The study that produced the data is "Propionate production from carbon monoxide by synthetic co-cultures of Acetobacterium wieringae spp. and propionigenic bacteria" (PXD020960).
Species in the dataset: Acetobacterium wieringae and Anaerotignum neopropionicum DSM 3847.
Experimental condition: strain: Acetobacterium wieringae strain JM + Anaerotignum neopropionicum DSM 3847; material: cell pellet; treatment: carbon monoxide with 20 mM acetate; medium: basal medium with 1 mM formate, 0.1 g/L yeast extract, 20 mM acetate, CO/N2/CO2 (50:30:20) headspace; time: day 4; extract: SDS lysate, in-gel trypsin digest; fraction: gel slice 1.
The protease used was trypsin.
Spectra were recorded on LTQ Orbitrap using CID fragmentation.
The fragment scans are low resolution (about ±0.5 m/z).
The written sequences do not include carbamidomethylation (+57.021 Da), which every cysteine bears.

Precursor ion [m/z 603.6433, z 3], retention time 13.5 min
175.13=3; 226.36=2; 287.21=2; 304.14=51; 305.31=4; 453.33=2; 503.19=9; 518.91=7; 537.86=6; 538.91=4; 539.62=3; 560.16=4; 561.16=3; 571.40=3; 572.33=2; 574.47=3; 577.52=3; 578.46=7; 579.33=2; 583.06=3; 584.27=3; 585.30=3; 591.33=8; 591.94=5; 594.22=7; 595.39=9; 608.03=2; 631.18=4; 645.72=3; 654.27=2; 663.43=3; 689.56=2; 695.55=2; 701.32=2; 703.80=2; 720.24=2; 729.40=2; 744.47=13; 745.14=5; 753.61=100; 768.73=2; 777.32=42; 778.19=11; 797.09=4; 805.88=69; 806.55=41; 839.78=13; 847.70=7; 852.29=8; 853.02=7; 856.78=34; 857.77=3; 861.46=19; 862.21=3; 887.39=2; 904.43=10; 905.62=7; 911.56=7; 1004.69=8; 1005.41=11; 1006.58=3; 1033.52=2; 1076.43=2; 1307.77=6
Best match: PTGPNQPIVKGEATDER - 99%
Modifications: none; Molecular formula: C76H125N23O28; Precursor error: +0.9 ppm; Matched intensity: 59%; Cleavages seen: 9 of 16; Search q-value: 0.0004; Observed mass: 1807.908 Da; Specificity: one end was not made by the enzyme
Fragment ions:
- 175.13: y1
- 304.14: y2
- 503.19: y9^2+ or y4-17
- 591.33: y5
- 595.39: b6
- 608.03: y11^2+
- 744.47: b15-18^2+
- 753.61: b15^2+
- 777.32: y7
- 778.19: y7 M+1
- 805.88: y15^2+
- 856.78: y16^2+
- 904.43: b9
- 1004.69: y9